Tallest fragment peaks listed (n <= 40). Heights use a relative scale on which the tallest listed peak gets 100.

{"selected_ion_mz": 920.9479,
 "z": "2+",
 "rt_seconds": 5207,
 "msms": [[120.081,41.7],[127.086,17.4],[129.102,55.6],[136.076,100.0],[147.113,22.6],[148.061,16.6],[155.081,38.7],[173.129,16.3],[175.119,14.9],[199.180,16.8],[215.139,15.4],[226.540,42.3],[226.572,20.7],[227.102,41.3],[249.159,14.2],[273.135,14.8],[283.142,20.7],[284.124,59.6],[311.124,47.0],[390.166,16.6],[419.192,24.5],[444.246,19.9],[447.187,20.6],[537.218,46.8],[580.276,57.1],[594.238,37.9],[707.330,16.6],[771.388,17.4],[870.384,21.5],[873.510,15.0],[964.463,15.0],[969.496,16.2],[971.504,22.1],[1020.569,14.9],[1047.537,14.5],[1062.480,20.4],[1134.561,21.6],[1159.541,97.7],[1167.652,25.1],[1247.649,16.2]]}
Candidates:
1. SIKDIADEVYLGPEYE, probability 90%
Modifications: none
Elemental formula: C83H125N17O30
Calculated mass: 1839.8778 Da
Error: +1.9 ppm
Share of listed intensity explained: 41%
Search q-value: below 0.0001
Protein: Glutamine synthetase, type I (Ferpe_1870, H9UEH6)
Protein positions: 114-129
Peptide ends: one end was not made by the enzyme
Peak identities:
m/z 148.061: y1
m/z 311.124: y2
m/z 537.218: y4
m/z 594.238: y5
m/z 707.330: y6
m/z 870.384: y7
m/z 444.246: b4
m/z 971.504: b9
m/z 1134.561: b10
m/z 1247.649: b11
m/z 173.129: a2
m/z 284.124: internal GPE
m/z 390.166: internal PEY
m/z 447.187: internal GPEY
m/z 136.076: Imm-Y

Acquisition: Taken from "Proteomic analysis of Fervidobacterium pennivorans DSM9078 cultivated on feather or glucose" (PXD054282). Derived from Fervidobacterium pennivorans DSM 9078. The sample: strain: DSM 9078; genome: CP003260. Protein cleavage by trypsin. Instrument: Orbitrap Exploris 480.